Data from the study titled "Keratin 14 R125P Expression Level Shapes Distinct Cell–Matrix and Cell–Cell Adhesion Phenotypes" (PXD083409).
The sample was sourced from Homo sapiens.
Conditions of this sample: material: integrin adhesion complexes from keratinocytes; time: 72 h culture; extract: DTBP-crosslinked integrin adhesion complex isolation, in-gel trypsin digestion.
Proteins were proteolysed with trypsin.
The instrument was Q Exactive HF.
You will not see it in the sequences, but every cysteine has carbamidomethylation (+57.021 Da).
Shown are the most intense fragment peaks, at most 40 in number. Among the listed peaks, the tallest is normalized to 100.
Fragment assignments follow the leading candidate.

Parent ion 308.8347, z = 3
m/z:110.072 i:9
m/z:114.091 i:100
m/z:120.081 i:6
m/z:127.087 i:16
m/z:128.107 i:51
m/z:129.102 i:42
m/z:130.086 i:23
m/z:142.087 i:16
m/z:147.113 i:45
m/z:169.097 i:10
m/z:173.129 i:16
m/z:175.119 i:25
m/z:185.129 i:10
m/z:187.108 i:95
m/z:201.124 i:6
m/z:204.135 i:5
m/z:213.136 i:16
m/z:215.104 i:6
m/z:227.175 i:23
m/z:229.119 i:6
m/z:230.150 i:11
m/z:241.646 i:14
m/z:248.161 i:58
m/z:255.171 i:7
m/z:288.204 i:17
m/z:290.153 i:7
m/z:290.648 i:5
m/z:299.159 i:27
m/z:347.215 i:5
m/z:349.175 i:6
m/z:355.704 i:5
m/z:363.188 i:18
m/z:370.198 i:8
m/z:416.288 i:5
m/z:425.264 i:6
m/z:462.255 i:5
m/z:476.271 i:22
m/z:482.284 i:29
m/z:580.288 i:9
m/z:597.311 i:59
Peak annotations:
* 175.119 = y1+ +R
* 288.204 = y2+ +L
* 425.264 = y3+ +H
* 213.136 = y3++
* 482.284 = y4+ +G
* 241.646 = y4++
* 597.311 = y5+ +D
* 299.159 = y5++
* 355.704 = y6++ +L
* 215.104 = b2+ +DV
* 580.288 = y5-NH3+
* 290.153 = y5-H2O++
* 290.648 = y5-NH3++
* 187.108 = a2+
* 110.072 = imm. H
Call: DVLDGHLR - 0.99
Modifications: none
Precursor mass error: -0.2 ppm
Backbone bonds with an ion: 6 of 7
Neutral mass: 923.482 Da
Order not fixed by the main ion series: D1-V2